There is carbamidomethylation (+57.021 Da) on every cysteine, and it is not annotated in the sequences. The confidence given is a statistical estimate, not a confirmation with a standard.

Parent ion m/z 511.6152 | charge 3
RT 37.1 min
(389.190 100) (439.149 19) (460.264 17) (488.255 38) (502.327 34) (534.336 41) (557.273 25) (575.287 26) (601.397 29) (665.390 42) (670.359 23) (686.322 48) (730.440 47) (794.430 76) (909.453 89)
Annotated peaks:
- 502.327: y4
- 601.397: y5
- 686.322: b6-H2O
- 730.440: y6
First choice: EAM[+15.9949]DKLVEVLLEK
P(correct): 0.90
Monoisotopic mass: 1531.8167 Da; Bond coverage: 3 of 12; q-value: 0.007; Observed mass: 1531.824 Da; Order taken from the database: E1-V7, L10-K13

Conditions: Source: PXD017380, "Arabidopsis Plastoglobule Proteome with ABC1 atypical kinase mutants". Species: Arabidopsis thaliana. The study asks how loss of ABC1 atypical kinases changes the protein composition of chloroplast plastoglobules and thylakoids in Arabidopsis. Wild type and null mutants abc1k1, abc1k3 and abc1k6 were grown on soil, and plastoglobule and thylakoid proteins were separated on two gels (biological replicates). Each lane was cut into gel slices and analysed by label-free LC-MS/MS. Peptides were produced with trypsin as the protease. Note that the instrument was Q Exactive.